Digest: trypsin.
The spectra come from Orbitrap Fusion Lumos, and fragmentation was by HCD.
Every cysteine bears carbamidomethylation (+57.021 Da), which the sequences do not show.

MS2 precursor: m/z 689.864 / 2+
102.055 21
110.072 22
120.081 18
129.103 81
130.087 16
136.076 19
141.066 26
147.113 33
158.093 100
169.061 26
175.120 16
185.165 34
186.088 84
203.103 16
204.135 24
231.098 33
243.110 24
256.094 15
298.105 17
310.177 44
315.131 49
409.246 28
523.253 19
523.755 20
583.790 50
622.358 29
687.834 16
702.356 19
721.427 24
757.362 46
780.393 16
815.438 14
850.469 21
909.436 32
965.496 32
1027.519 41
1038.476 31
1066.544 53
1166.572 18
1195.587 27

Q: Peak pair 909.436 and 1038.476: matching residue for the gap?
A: The gap comes to 129.040. The residue that fits is glutamate (E), residue mass 129.043.

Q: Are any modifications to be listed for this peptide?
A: No, none.

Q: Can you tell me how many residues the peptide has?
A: 11 residues.

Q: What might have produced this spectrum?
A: VIKEEEESFLR 99%

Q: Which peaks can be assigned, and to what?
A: 102.055 is immonium E, 120.081 is immonium F, 158.093 is y1-NH3, 175.120 is y1, 185.165 is a2, 583.790 is y9²⁺, 780.393 is y6, 909.436 is y7, 1038.476 is y8, 1166.572 is y9
Likely co-fragmented peptide: NAETDEVNVVYK/2 at m/z 690.84, with 147.113 is y1, 186.088 is b2, 310.177 is y2, 315.131 is b3, 409.246 is y3, 622.358 is y5, 721.427 is y6, 850.469 is y7, 965.496 is y8, 1066.544 is y9, 1195.587 is y10